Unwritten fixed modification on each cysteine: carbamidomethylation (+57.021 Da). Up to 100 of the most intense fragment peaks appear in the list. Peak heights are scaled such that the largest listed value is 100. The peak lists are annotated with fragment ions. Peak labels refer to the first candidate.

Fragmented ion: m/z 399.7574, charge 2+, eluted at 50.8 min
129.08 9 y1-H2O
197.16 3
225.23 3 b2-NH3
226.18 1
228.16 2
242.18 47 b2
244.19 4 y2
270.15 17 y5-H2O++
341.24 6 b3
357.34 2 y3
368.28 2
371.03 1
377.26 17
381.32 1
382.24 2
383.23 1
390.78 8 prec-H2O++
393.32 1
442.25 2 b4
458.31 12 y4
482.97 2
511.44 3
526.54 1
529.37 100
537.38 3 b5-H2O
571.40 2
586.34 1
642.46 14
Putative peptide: QLVTLPK, 99%
Modifications: none
Calculated monoisotopic mass: 797.5011 Da
Mass error: -1.1 ppm
Matched intensity: 42%
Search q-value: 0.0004
Organism: Staphylococcus aureus

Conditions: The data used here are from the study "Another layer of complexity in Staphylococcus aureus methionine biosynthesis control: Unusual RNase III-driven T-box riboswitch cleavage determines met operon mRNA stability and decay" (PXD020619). The sample was sourced from Staphylococcus aureus subsp. aureus str. Newman. The sample: strain: Newman; material: cells; medium: chemically defined medium without methionine; treatment: methionine addition after methionine deprivation; dose: 10 mM methionine; time: 60 min after methionine addition; method: Orbitrap Elite, label-free. The protease used was trypsin. The method of fragmentation was CID. Fragment masses are of low resolution, good to about 0.5 m/z.